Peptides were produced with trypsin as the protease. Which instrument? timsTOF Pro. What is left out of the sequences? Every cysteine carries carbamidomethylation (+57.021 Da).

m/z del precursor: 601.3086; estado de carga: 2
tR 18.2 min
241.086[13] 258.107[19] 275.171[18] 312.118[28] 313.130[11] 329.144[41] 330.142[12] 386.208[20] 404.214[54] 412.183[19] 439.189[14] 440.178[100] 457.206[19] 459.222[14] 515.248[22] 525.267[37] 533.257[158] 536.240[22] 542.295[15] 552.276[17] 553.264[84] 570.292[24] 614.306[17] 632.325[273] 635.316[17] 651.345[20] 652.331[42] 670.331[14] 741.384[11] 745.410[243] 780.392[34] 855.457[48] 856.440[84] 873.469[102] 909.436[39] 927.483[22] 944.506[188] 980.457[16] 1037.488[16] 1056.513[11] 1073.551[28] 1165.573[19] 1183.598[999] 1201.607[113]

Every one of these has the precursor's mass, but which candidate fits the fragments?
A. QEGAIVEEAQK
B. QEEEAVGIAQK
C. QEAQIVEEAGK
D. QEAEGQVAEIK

Choice C, QEAQIVEEAGK. Matching b and y ions: 4 for A, 4 for B, 12 for C and 5 for D.

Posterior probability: 0.99
Matched peaks: 241.086 is b2-NH3, 258.107 is b2, 275.171 is y3, 312.118 is b3-NH3, 329.144 is b3, 386.208 is y4-H2O, 404.214 is y4, 439.189 is b4-H2O, 440.178 is b4-NH3, 457.206 is b4, 515.248 is y5-H2O, 533.257 is y5, 542.295 is a5, 552.276 is b5-H2O, 553.264 is b5-NH3, 570.292 is b5, 632.325 is y6, 651.345 is b6-H2O, 652.331 is b6-NH3, 745.410 is y7, 780.392 is b7-H2O, 855.457 is y8-H2O, 856.440 is y8-NH3, 873.469 is y8, 909.436 is b8-H2O, 927.483 is y9-NH3, 944.506 is y9, 1037.488 is b10-H2O, 1056.513 is y10-NH3, 1073.551 is y10, 1201.607 is parent